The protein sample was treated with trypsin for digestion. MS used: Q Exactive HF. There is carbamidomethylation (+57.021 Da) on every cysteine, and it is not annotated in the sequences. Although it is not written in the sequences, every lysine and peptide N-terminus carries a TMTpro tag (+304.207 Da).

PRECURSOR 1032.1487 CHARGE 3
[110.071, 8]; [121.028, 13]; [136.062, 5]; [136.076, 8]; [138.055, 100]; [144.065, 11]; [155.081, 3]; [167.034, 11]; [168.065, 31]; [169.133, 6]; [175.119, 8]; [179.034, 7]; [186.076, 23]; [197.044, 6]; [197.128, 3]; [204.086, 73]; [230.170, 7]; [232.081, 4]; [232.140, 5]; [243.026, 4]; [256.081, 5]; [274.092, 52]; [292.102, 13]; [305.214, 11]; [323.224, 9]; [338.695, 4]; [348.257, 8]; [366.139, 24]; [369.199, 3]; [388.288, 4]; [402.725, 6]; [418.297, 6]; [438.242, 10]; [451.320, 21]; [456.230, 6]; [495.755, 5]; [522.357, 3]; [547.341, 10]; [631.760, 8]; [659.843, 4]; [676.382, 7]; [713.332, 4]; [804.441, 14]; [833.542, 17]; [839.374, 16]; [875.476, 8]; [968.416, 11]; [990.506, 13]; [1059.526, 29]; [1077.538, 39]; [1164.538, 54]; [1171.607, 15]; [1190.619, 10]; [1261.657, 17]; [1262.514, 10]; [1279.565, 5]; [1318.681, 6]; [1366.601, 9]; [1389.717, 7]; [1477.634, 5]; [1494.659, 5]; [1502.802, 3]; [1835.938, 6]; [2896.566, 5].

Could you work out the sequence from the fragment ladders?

Converting the precursor at m/z 1032.1487 (3+) to neutral mass gives 3093.424 Da.

The y-ion series, read from the C-terminus, with a start of 19.018 (water plus a proton):
y1 175.119: +156.101 = R
y2 232.140: +57.021 = G
y3 369.199: +137.059 = H
y4 456.230: +87.031 = S
y6 713.332: +257.102 = a gap that could be A + W, or C(+57.02) + P, or E + Q
y ion 1262.514: +549.182 = an unresolved gap
Remaining mass between the last y ion and MH+: 1831.92 = an unresolved gap

Beginning at a proton (1.007), read the b ions from the N-terminus:
b1 418.297: +417.290 = L/I with the terminal +304.21
b2 547.341: +129.044 = E
b3 676.382: +129.041 = E
b4 804.441: +128.059 = Q
b5 875.476: +71.035 = A
b6 990.506: +115.030 = D
b7 1077.538: +87.032 = S
b8 1190.619: +113.081 = L/I
b9 1261.657: +71.038 = A
b10 1318.681: +57.024 = G
b11 1389.717: +71.036 = A
b12 1502.802: +113.085 = L/I

Between the cleavages of b 1502.802 and y 1262.514, by the precursor mass: 330.12 = an unresolved gap

Reading, N- to C-terminus: LEEQADSLAGAL(330.12 Da)(549.182 Da)(257.102 Da)SHGR (unresolved stretches are given as masses). L = Leu or Ile.

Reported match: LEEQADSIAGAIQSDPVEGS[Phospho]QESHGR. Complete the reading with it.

330.12 = QSD (calculated 330.118)
549.182 = PVEGS[Phospho] (calculated 549.184)
257.102 = QE (calculated 257.101)
The whole peptide comes to 3093.421 Da, against 3093.424 measured.

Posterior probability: 99%
Interpreted peaks:
1164.538  y11-H3PO4
1077.538  b7
1059.526  b7-H2O
1261.657  b9
839.374  y8-H3PO4
804.441  b4
990.506  b6
968.416  y9-H3PO4
305.214  tag ion
547.341  b2
1262.514  y11
1190.619  b8
1366.601  y13-H3PO4
875.476  b5
110.071  H immonium
175.119  y1
631.760  y11 2+
676.382  b3
1389.717  b11
1318.681  b10
456.230  y4
418.297  b1
1494.659  y14-H3PO4
1279.565  y12-H3PO4
232.140  y2
713.332  y6
1502.802  b12
369.199  y3